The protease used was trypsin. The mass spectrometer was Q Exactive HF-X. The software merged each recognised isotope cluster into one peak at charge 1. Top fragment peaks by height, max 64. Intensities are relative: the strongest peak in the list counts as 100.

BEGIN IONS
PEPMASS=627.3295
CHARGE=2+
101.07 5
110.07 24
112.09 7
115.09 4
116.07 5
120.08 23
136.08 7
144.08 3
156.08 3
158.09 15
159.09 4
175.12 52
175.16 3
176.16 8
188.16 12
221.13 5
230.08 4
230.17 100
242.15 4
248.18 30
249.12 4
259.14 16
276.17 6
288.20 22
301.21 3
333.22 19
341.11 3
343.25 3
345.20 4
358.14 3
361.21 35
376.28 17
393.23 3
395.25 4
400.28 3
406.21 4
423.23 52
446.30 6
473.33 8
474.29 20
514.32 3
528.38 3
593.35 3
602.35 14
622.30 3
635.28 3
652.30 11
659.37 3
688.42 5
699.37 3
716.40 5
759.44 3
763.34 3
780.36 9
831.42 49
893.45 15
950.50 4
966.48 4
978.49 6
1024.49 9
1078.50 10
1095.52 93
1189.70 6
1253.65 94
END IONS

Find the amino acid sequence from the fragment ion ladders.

The 2+ precursor ion, m/z 627.3295, has neutral mass 1252.644 Da.

From the C-terminus, the y series, with water plus one proton (19.018) as its origin:
y1 175.12: +156.10 = R
y2 276.17: +101.05 = T
y3 423.23: +147.06 = F
y? 652.30: +229.07 = maybe D + N; order not shown
y? 780.36: +128.06 = Q
y? 893.45: +113.09 = L/I
The gap from the last y ion to the whole peptide (MH+) is 360.20, which corresponds to M with the terminal +229.16

b-ion series, N-terminus onward, starting at 1.007 (a proton):
b1 361.21: +360.20 = M with the terminal +229.16
b2 474.29: +113.08 = L/I
b3 602.35: +128.06 = Q
b4 659.37: +57.02 = G
b5 716.40: +57.03 = G
b6 831.42: +115.02 = D
b7 978.49: +147.07 = F
Remaining mass between the last b ion and MH+ - H2O: 257.15 = maybe R + T; order not shown

Calculated mass 1252.644 Da; matched peptide [+229.1629]-MIQGGDFTR. The mass differences alone cannot distinguish L from I.

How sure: confident
Peak assignments:
- 175.12: y1 +R
- 276.17: y2 +T
- 423.23: y3 +F
- 652.30: y6 +GGD
- 780.36: y7 +Q
- 893.45: y8 +I
- 361.21: b1 +[+229.1629]-M
- 474.29: b2 +I
- 602.35: b3 +Q
- 659.37: b4 +G
- 716.40: b5 +G
- 831.42: b6 +D
- 978.49: b7 +F
- 158.09: y1-NH3
- 259.14: y2-NH3
- 406.21: y3-NH3
- 635.28: y6-NH3
- 763.34: y7-NH3
- 699.37: b5-NH3
- 333.22: a1
- 446.30: a2
- 950.50: a7
- 1253.65: precursor
- 221.13: internal FT-CO
- 230.08: internal GGD
- 242.15: internal IQ
- 249.12: internal FT
- 358.14: internal QGGD
- 101.07: Q immonium
- 112.09: R-NH3 immonium
- 120.08: F immonium
- 230.17: tag ion